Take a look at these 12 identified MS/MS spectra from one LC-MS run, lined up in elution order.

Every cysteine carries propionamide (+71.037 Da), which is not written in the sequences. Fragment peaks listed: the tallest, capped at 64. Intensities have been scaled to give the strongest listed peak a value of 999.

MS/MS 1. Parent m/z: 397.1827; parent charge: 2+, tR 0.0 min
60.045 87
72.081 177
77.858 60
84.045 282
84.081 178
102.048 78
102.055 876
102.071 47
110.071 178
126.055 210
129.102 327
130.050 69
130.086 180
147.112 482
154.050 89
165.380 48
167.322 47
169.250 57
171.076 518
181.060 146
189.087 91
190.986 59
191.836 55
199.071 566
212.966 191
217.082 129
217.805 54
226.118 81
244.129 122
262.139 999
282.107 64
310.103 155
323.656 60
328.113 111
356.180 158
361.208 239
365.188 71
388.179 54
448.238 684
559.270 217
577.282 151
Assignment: ESESVDK
Confidence in the match: firm
Chemical formula: C31H52N8O16 | Monoisotopic mass: 792.3501 Da
Assignments:
60.045 87 Imm-S
72.081 177 Imm-V
77.858 60 none
84.045 282 Imm-E-18
84.081 178 Imm-K-17
102.048 78 none
102.055 876 a(1)
102.071 47 none
110.071 178 none
126.055 210 none
129.102 327 y(1)-18
130.050 69 none
130.086 180 y(1)-17
147.112 482 y(1)
154.050 89 none
165.380 48 none
167.322 47 none
169.250 57 none
171.076 518 none
181.060 146 none
189.087 91 a(2)
190.986 59 none
191.836 55 none
199.071 566 b(2)-18
212.966 191 none
217.082 129 b(2)
217.805 54 none
226.118 81 none
244.129 122 y(2)-18
262.139 999 y(2)
282.107 64 none
310.103 155 none
323.656 60 y(6)-18(2+)
328.113 111 b(3)-18
356.180 158 none
361.208 239 y(3)
365.188 71 none
388.179 54 parent-18(2+)
448.238 684 y(4)
559.270 217 y(5)-18
577.282 151 y(5)

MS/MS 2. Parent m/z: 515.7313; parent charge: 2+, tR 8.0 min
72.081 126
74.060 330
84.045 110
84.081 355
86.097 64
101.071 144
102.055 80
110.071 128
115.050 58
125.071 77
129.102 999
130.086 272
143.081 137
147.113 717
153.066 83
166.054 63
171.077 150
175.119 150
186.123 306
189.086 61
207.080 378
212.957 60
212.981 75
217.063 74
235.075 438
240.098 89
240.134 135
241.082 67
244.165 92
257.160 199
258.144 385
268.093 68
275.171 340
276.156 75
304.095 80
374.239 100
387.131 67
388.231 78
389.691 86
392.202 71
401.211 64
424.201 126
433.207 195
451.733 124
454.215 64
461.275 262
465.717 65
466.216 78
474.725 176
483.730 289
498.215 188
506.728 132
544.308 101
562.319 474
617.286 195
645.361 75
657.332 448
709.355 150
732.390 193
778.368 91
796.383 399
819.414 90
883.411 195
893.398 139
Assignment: M(+15.99)SSM(+15.99)TSVQK
Confidence in the match: firm
Chemical formula: C39H71N11O17S2 | Monoisotopic mass: 1029.4471 Da
Assignments:
72.081 126 Imm-V
74.060 330 Imm-T
84.045 110 Imm-Q-17
84.081 355 Imm-K-17
86.097 64 none
101.071 144 Imm-Q
102.055 80 none
110.071 128 none
115.050 58 none
125.071 77 none
129.102 999 y(1)-18
130.086 272 y(1)-17
143.081 137 none
147.113 717 y(1)
153.066 83 none
166.054 63 none
171.077 150 b(2)-64
175.119 150 none
186.123 306 none
189.086 61 internal TS
207.080 378 a(2)
212.957 60 none
212.981 75 none
217.063 74 b(2)-18
235.075 438 b(2)
240.098 89 none
240.134 135 none
241.082 67 none
244.165 92 none
257.160 199 y(2)-18
258.144 385 y(2)-17
268.093 68 none
275.171 340 y(2)
276.156 75 none
304.095 80 b(3)-18
374.239 100 y(3)
387.131 67 none
388.231 78 none
389.691 86 y(7)-18(2+)
392.202 71 none
401.211 64 none
424.201 126 none
433.207 195 y(8)-18(2+)
451.733 124 none
454.215 64 none
461.275 262 y(4)
465.717 65 none
466.216 78 none
474.725 176 none
483.730 289 parent-64(2+)
498.215 188 none
506.728 132 parent-18(2+)
544.308 101 y(5)-18
562.319 474 y(5)
617.286 195 none
645.361 75 none
657.332 448 none
709.355 150 y(6)
732.390 193 y(7)-64
778.368 91 y(7)-18
796.383 399 y(7)
819.414 90 none
883.411 195 y(8)
893.398 139 none

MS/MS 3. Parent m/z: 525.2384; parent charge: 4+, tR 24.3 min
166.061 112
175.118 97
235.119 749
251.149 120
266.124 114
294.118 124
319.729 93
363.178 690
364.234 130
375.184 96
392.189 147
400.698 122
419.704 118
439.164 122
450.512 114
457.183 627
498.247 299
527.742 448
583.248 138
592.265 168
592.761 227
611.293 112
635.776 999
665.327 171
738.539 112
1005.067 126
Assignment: IIHEDGYSEEECRQYR
Confidence in the match: good
Chemical formula: C88H132N26O32S | Monoisotopic mass: 2096.9222 Da
Assignments:
166.061 112 none
175.118 97 y(1)
235.119 749 none
251.149 120 none
266.124 114 none
294.118 124 none
319.729 93 none
363.178 690 none
364.234 130 b(3)
375.184 96 none
392.189 147 none
400.698 122 none
419.704 118 none
439.164 122 none
450.512 114 none
457.183 627 none
498.247 299 none
527.742 448 y(7)(2+)
583.248 138 y(8)-18(2+)
592.265 168 y(8)(2+)
592.761 227 y(8)(2+) iso1
611.293 112 none
635.776 999 y(9)(2+)
665.327 171 b(6)
738.539 112 none
1005.067 126 none

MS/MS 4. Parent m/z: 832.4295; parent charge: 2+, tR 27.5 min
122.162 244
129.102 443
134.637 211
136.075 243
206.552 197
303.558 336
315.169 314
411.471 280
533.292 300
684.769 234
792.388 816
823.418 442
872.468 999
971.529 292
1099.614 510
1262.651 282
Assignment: KADSYGAVPELKEEK
Confidence in the match: good
Chemical formula: C73H118N18O26 | Monoisotopic mass: 1662.8465 Da
Assignments:
122.162 244 none
129.102 443 y(1)-18
134.637 211 none
136.075 243 Imm-Y
206.552 197 none
303.558 336 none
315.169 314 b(3)
411.471 280 none
533.292 300 y(4)
684.769 234 none
792.388 816 b(8)
823.418 442 parent-18(2+)
872.468 999 y(7)
971.529 292 y(8)
1099.614 510 y(10)
1262.651 282 y(11)

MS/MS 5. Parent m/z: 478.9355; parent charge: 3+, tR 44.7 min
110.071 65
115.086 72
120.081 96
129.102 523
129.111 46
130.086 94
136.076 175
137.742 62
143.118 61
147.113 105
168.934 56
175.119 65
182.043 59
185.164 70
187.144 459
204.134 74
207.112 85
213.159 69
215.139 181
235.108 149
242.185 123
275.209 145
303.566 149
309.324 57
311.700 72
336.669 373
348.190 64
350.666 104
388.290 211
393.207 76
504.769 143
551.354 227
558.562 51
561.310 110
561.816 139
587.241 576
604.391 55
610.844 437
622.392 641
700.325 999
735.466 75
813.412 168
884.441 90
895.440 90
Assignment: GEREDLIAYLKK
Confidence in the match: firm
Chemical formula: C64H107N17O20 | Monoisotopic mass: 1433.7878 Da
Assignments:
110.071 65 none
115.086 72 none
120.081 96 none
129.102 523 y(1)-18
129.111 46 none
130.086 94 y(1)-17
136.076 175 Imm-Y
137.742 62 none
143.118 61 none
147.113 105 y(1)
168.934 56 none
175.119 65 none
182.043 59 none
185.164 70 none
187.144 459 none
204.134 74 none
207.112 85 internal AY-28
213.159 69 none
215.139 181 none
235.108 149 internal AY
242.185 123 internal LK
275.209 145 y(2)
303.566 149 none
309.324 57 none
311.700 72 y(5)(2+)
336.669 373 none
348.190 64 internal IAY
350.666 104 b(6)(2+)
388.290 211 y(3)
393.207 76 none
504.769 143 none
551.354 227 y(4)
558.562 51 none
561.310 110 none
561.816 139 none
587.241 576 b(5)
604.391 55 none
610.844 437 none
622.392 641 y(5)
700.325 999 b(6)
735.466 75 y(6)
813.412 168 b(7)
884.441 90 b(8)
895.440 90 none

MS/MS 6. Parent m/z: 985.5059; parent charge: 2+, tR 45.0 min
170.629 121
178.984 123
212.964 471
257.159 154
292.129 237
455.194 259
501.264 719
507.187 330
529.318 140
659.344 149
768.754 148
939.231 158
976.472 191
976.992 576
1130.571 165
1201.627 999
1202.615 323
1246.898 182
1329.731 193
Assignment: QYYSVKPLNFAGTPEQK
Confidence in the match: good
Chemical formula: C91H136N22O27 | Monoisotopic mass: 1968.9945 Da
Assignments:
170.629 121 none
178.984 123 none
212.964 471 none
257.159 154 none
292.129 237 b(2)
455.194 259 b(3)
501.264 719 y(4)
507.187 330 none
529.318 140 none
659.344 149 y(6)
768.754 148 none
939.231 158 none
976.472 191 none
976.992 576 parent-17(2+)
1130.571 165 none
1201.627 999 y(11)
1202.615 323 none
1246.898 182 none
1329.731 193 y(12)

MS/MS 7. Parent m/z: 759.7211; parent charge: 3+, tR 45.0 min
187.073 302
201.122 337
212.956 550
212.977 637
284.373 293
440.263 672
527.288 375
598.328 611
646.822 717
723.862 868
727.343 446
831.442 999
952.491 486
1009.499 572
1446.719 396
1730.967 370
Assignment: HLLGPGQQPGPWGPEQASPPAR
Confidence in the match: good
Chemical formula: C102H153N31O29 | Monoisotopic mass: 2276.1450 Da
Assignments:
187.073 302 none
201.122 337 none
212.956 550 none
212.977 637 none
284.373 293 none
440.263 672 y(4)
527.288 375 y(5)
598.328 611 y(6)
646.822 717 y(12)(2+)
723.862 868 y(14)(2+)
727.343 446 none
831.442 999 b(8)
952.491 486 y(9)
1009.499 572 y(10)
1446.719 396 y(14)
1730.967 370 none

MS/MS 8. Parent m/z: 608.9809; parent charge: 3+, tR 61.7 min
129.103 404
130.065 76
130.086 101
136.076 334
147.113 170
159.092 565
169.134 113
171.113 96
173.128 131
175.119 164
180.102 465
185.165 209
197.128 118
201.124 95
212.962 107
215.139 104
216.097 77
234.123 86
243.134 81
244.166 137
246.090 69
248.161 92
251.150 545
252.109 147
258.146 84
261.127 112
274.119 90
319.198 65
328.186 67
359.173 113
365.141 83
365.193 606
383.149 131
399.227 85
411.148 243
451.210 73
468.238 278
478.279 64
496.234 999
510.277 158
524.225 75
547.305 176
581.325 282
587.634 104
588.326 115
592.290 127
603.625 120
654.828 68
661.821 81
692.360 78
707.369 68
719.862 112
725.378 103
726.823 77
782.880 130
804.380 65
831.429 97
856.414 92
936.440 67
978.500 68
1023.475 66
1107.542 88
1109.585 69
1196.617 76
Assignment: ISWNQSAEALHNWIR
Confidence in the match: good
Chemical formula: C82H121N25O23 | Monoisotopic mass: 1823.9067 Da
Assignments:
129.103 404 none
130.065 76 none
130.086 101 none
136.076 334 none
147.113 170 none
159.092 565 Imm-W
169.134 113 none
171.113 96 none
173.128 131 a(2)
175.119 164 y(1)
180.102 465 none
185.165 209 none
197.128 118 none
201.124 95 b(2)
212.962 107 none
215.139 104 none
216.097 77 none
234.123 86 none
243.134 81 none
244.166 137 none
246.090 69 none
248.161 92 none
251.150 545 none
252.109 147 none
258.146 84 none
261.127 112 none
274.119 90 none
319.198 65 none
328.186 67 none
359.173 113 none
365.141 83 none
365.193 606 none
383.149 131 none
399.227 85 none
411.148 243 none
451.210 73 none
468.238 278 none
478.279 64 none
496.234 999 none
510.277 158 none
524.225 75 none
547.305 176 none
581.325 282 none
587.634 104 none
588.326 115 y(4)
592.290 127 none
603.625 120 none
654.828 68 none
661.821 81 none
692.360 78 none
707.369 68 none
719.862 112 y(12)(2+)
725.378 103 y(5)
726.823 77 none
782.880 130 none
804.380 65 none
831.429 97 none
856.414 92 y(14)(2+)
936.440 67 none
978.500 68 none
1023.475 66 none
1107.542 88 none
1109.585 69 y(9)
1196.617 76 y(10)

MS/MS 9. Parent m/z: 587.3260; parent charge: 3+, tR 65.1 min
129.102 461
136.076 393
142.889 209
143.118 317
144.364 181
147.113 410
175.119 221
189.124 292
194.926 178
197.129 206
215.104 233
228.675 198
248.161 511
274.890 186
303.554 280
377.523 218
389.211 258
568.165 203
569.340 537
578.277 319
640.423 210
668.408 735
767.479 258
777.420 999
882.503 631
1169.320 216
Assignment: GRELLVVDTPGLFDTK
Confidence in the match: good
Chemical formula: C79H130N20O25 | Monoisotopic mass: 1758.9516 Da
Assignments:
129.102 461 y(1)-18
136.076 393 none
142.889 209 none
143.118 317 none
144.364 181 none
147.113 410 y(1)
175.119 221 none
189.124 292 none
194.926 178 none
197.129 206 none
215.104 233 internal VD
228.675 198 none
248.161 511 y(2)
274.890 186 none
303.554 280 none
377.523 218 none
389.211 258 y(7)(2+)
568.165 203 none
569.340 537 b(5)
578.277 319 none
640.423 210 none
668.408 735 b(6)
767.479 258 b(7)
777.420 999 y(7)
882.503 631 b(8)
1169.320 216 none

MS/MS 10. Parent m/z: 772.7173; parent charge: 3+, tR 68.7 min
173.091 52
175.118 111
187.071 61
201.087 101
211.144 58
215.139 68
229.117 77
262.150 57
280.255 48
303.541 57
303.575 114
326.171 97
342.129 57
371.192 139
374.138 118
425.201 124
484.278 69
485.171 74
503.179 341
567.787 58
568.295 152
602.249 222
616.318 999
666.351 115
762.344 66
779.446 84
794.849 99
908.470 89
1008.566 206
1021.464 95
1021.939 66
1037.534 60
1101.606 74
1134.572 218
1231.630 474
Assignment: AELGIPM(+15.99)EEVPPEEINYLTR
Confidence in the match: firm
Chemical formula: C102H162N24O35S | Monoisotopic mass: 2315.1355 Da
Assignments:
173.091 52 a(2)
175.118 111 y(1)
187.071 61 none
201.087 101 b(2)
211.144 58 internal IP
215.139 68 internal LT
229.117 77 internal EV
262.150 57 none
280.255 48 none
303.541 57 none
303.575 114 none
326.171 97 internal EVP
342.129 57 none
371.192 139 b(4)
374.138 118 internal PM(+15.99)E
425.201 124 none
484.278 69 b(5)
485.171 74 none
503.179 341 internal PM(+15.99)EE
567.787 58 y(9)(2+)
568.295 152 none
602.249 222 internal PM(+15.99)EEV
616.318 999 y(10)(2+)
666.351 115 y(5)
762.344 66 none
779.446 84 y(6)
794.849 99 none
908.470 89 y(7)
1008.566 206 none
1021.464 95 none
1021.939 66 none
1037.534 60 y(8)
1101.606 74 none
1134.572 218 y(9)
1231.630 474 y(10)

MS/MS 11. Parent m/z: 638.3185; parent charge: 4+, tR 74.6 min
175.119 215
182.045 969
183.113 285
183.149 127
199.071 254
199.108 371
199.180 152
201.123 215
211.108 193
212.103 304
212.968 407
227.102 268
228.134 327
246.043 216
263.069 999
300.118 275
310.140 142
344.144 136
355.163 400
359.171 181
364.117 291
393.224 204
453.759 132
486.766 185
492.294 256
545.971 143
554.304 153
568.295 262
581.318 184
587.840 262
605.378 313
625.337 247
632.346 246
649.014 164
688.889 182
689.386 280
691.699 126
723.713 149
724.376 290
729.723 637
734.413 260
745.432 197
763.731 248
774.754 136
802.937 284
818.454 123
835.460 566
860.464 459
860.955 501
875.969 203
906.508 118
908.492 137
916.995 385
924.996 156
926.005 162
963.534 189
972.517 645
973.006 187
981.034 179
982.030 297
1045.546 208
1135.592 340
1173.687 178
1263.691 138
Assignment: DM(+15.99)TPEQLDDILKYHTEIVFAR
Confidence in the match: firm
Chemical formula: C113H176N28O37S | Monoisotopic mass: 2549.2472 Da
Assignments:
175.119 215 y(1)
182.045 969 none
183.113 285 none
183.149 127 none
199.071 254 b(2)-64
199.108 371 internal TP
199.180 152 none
201.123 215 none
211.108 193 none
212.103 304 none
212.968 407 none
227.102 268 internal PE
228.134 327 none
246.043 216 none
263.069 999 b(2)
300.118 275 b(3)-64
310.140 142 none
344.144 136 internal LDD
355.163 400 internal PEQ
359.171 181 none
364.117 291 b(3)
393.224 204 y(3)
453.759 132 none
486.766 185 y(8)(2+)
492.294 256 y(4)
545.971 143 none
554.304 153 none
568.295 262 y(9)(2+)
581.318 184 none
587.840 262 none
605.378 313 y(5)
625.337 247 none
632.346 246 y(10)(2+)
649.014 164 none
688.889 182 y(11)(2+)
689.386 280 y(11)(2+) iso1
691.699 126 none
723.713 149 none
724.376 290 none
729.723 637 y(18)(3+)
734.413 260 y(6)
745.432 197 y(12)(2+)
763.731 248 none
774.754 136 none
802.937 284 y(13)(2+)
818.454 123 y(7)-17
835.460 566 y(7)
860.464 459 y(14)(2+)
860.955 501 none
875.969 203 none
906.508 118 none
908.492 137 y(15)-17(2+)
916.995 385 y(15)(2+)
924.996 156 none
926.005 162 none
963.534 189 none
972.517 645 y(8)
973.006 187 none
981.034 179 y(16)(2+)
982.030 297 none
1045.546 208 y(17)(2+)
1135.592 340 y(9)
1173.687 178 none
1263.691 138 y(10)

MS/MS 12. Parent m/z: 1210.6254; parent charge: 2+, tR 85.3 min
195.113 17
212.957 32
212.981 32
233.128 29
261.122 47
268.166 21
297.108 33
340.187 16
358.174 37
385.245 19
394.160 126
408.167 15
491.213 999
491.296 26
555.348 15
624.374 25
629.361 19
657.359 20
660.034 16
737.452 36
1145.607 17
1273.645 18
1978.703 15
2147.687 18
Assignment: ATLVLGSLQDFQPELFGLPPYD
Confidence in the match: good
Chemical formula: C114H170N24O34 | Monoisotopic mass: 2419.2311 Da
Assignments:
195.113 17 internal PP
212.957 32 none
212.981 32 none
233.128 29 internal PY-28
261.122 47 internal PY
268.166 21 b(3)-18
297.108 33 y(2)
340.187 16 internal PEL
358.174 37 internal PPY
385.245 19 b(4)
394.160 126 y(3)
408.167 15 none
491.213 999 y(4)
491.296 26 none
555.348 15 b(6)
624.374 25 b(7)-18
629.361 19 none
657.359 20 internal PELFGL
660.034 16 none
737.452 36 b(8)-18
1145.607 17 b(11)
1273.645 18 none
1978.703 15 none
2147.687 18 none

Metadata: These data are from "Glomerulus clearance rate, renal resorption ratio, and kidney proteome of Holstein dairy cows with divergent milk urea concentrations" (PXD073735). Organism(s): Bos taurus. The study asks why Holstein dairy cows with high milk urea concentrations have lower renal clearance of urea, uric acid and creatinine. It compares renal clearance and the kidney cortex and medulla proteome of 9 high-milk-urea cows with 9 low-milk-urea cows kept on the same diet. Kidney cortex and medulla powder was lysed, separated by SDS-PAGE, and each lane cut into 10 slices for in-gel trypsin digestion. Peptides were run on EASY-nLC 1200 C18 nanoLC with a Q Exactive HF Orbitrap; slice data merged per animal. Conditions of this sample: strain: German Holstein; material: kidney cortex and medulla; medium: total mixed ration, 15% crude protein. Proteins were digested with trypsin. MS/MS acquired on Q Exactive HF.